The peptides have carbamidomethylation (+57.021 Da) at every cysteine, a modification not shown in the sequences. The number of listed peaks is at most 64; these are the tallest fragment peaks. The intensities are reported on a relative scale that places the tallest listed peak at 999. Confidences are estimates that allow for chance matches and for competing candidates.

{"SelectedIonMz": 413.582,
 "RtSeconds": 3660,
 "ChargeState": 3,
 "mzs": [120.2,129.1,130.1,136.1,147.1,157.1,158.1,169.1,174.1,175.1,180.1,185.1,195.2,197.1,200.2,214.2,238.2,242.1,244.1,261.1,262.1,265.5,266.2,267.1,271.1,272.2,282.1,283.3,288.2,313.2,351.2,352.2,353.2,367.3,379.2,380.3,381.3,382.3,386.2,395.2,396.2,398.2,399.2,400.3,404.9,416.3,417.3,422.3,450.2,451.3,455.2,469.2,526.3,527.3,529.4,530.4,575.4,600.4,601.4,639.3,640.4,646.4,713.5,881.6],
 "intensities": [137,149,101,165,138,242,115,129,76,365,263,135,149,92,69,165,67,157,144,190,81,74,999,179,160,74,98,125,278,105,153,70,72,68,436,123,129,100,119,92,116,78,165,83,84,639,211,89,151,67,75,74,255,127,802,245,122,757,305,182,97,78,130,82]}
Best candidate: IM(ox)PPALALQLR
Est. probability: 0.99
Modified residues: oxidation on M2 | Chemical formula: C56H99N15O14S | Monoisotopic mass: 1237.7217 Da | Share of listed intensity explained: 46% | Protein's organism: Homo sapiens
Assignments: [(529.4, "y4"), (600.4, "y5"), (416.3, "y3"), (175.1, "y1"), (601.4, "y5 isotope"), (288.2, "y2"), (526.3, "b5"), (530.4, "y4 isotope"), (157.1, "y1-H2O"), (417.3, "y3 isotope"), (261.1, "b2"), (639.3, "b6"), (399.2, "y3-NH3"), (271.1, "y2-NH3"), (713.5, "y6"), (640.4, "b6 isotope"), (881.6, "y8"), (398.2, "y3-H2O"), (455.2, "b4"), (265.5, "y4++")]

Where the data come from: Sample organism: Homo sapiens. The sample: material: endomyocardial biopsy, amyloid-rich microdissected area; clinical group: cardiac amyloidosis; extract: S-Trap tryptic digest. Digested with trypsin. The measurements used Orbitrap Fusion as the mass spectrometer and HCD for fragmentation. Fragment m/z values are accurate only to about 0.5.